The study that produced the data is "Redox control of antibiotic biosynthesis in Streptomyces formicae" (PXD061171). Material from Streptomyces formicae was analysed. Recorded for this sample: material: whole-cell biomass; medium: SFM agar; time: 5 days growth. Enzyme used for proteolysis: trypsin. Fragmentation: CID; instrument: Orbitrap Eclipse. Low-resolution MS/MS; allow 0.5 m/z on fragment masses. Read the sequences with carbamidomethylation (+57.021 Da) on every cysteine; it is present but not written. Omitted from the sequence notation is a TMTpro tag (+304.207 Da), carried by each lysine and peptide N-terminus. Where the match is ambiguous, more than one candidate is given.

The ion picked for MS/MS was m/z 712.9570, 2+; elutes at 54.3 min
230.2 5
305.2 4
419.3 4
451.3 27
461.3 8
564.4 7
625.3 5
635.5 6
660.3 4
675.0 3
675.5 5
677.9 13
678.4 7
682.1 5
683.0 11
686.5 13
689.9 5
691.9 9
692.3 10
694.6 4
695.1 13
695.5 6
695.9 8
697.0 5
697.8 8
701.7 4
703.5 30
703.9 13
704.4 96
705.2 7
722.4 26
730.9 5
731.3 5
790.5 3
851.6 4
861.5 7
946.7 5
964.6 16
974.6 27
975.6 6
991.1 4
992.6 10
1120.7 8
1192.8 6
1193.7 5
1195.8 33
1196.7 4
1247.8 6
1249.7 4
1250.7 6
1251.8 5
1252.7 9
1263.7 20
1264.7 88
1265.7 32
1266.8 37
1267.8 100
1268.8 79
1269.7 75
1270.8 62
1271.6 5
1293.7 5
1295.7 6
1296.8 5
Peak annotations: 451.3: y1 | 461.3: b1 | 564.4: y2 | 635.5: y3 | 675.5: a3 | 686.5: b3-NH3 | 703.5: b3 | 703.9: parent-H2O(2+) | 722.4: y4 | 790.5: b4 | 851.6: y5 | 861.5: b5 | 964.6: y6 | 974.6: b6 | 975.6: b6 isotope
Proposed sequence: RIESALK [99%]
Molecular formula: C51[13C]14H115N13[15N]4O17
Theoretical neutral mass: 1423.9008 Da
Intensity explained: 19%
Backbone bonds with an ion: 6 of 6
Protein: Ribonuclease E (KY5_2715c, A0A291Q8D8)